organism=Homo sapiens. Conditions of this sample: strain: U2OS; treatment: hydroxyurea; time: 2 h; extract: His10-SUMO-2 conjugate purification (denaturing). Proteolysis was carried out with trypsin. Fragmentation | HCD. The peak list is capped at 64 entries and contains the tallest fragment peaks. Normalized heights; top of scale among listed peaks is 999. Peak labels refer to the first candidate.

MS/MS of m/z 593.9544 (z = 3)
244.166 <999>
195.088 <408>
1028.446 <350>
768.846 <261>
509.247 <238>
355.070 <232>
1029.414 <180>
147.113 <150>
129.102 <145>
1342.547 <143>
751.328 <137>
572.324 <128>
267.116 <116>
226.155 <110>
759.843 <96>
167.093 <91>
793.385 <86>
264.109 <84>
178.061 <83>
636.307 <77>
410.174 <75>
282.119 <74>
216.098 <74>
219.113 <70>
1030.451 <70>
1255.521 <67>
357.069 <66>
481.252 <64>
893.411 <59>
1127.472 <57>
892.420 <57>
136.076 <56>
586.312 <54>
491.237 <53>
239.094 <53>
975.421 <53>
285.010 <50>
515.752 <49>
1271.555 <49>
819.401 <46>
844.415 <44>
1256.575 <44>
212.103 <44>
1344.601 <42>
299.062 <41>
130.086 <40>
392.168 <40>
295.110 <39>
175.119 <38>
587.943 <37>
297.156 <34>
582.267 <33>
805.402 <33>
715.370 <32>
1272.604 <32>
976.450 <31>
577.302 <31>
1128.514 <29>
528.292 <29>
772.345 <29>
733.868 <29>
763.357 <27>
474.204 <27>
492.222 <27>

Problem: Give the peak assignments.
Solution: y1 = 147.113, y2 = 244.166, y6 = 715.370, y7 = 844.415, y11++ = 636.307, y14++ = 793.385, b2 = 195.088, b3 = 282.119, b4 = 410.174, b5 = 509.247, b8 = 805.402, b14++ = 768.846, y1-H2O = 129.102, y1-NH3 = 130.086, y2-H2O = 226.155, b3-H2O = 264.109, b4-H2O = 392.168, b5-H2O = 491.237, b5-NH3 = 492.222, b14-H2O++ = 759.843, a2 = 167.093, a5 = 481.252, p-H2O+++ = 587.943, int. SQ = 216.098, int. PAQ = 297.156

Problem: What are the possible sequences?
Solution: GHSQVPAQMEEARDPK (99%)

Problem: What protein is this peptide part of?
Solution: Zinc finger protein 646 (ZNF646, O15015), residues 1610 to 1625.

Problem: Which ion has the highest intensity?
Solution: The peak at m/z 244.166 belongs to y2, i.e. the last 2 residues (PK), charge 1+.